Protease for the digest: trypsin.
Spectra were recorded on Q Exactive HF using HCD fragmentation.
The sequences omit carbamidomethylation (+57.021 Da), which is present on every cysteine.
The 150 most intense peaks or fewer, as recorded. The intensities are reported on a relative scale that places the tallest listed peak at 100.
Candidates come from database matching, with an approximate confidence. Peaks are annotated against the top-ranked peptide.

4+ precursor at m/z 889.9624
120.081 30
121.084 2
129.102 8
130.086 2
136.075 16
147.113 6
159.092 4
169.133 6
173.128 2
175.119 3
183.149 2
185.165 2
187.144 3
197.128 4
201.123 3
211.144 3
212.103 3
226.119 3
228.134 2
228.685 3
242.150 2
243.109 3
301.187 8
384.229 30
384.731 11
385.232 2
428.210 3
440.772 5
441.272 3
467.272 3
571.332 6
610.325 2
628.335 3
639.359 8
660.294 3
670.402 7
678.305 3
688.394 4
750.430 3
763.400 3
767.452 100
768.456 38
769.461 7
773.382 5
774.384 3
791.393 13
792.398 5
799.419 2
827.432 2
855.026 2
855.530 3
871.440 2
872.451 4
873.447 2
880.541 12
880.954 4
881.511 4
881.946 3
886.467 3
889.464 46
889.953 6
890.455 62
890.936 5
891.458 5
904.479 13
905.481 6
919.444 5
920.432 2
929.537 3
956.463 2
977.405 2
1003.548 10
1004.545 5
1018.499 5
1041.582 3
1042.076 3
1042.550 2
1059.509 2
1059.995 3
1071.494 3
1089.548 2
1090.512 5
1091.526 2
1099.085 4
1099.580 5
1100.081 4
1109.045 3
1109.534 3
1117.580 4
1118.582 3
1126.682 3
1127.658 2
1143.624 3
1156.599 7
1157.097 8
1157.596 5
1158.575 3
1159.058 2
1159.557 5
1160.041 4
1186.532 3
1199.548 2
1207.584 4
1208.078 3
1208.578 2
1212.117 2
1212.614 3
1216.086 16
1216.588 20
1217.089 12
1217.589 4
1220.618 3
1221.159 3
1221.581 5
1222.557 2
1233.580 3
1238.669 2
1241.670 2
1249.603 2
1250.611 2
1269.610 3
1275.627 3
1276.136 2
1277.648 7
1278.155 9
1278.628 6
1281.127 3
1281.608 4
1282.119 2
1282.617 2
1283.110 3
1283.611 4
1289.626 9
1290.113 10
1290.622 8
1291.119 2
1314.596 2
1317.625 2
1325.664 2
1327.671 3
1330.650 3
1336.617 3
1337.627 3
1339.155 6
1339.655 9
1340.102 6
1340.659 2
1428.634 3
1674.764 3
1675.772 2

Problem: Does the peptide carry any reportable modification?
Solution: No.

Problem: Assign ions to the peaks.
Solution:
ion	m/z
y1	147.113
y3	301.187
y5	571.332
y6	670.402
y7	767.452
y7++	384.229
y8	880.541
y8++	440.772
y10	1126.682
y15++	855.026
y18++	1041.582
y19++	1099.085
y20++	1156.599
y21++	1220.618
y22++	1277.648
b2	211.144
b7	628.335
b8	791.393
b9	904.479
b10	1003.548
b11	1117.580
b19++	1059.509
b20++	1109.045
b21++	1158.575
b22++	1216.086
b23++	1289.626
b24++	1339.155
y1-H2O	129.102
y1-NH3	130.086
y7-NH3	750.430
y21-NH3++	1212.117
b7-H2O	610.325
b8-H2O	773.382
b9-H2O	886.467
b22-NH3++	1207.584
b24-NH3++	1330.650
a2	183.149
a8	763.400
internal PV-CO	169.133
internal PV	197.128
internal PAG	226.119
internal NQ	243.109
internal PVNR	467.272
imm F	120.081
imm Y	136.075
imm F 13C	121.084
y7++ 13C	384.731
y7++ 13C2	385.232
y8++ 13C	441.272
y7 13C	768.456
y7 13C2	769.461
b8-H2O 13C	774.384
b8 13C	792.398
y15++ 13C	855.530
b9 13C	905.481
b10 13C	1004.545
y18++ 13C	1042.076
y19++ 13C	1099.580
y19++ 13C2	1100.081
b11 13C	1118.582
y20++ 13C	1157.097
y20++ 13C2	1157.596
b22-NH3++ 13C	1208.078
b22-NH3++ 13C2	1208.578
y21-NH3++ 13C	1212.614
b22++ 13C	1216.588
b22++ 13C2	1217.089
b22++ 13C3	1217.589
y22++ 13C	1278.155
b24++ 13C	1339.655

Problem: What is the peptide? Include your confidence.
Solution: IPAGTTSYLVNQDDEEDLRVVDFVIPVNRPGK (prob. 0.98)

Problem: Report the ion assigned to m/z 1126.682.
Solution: m/z 1126.682 is labelled y10, which refers to the last 10 residues (FVIPVNRPGK), charge 1+.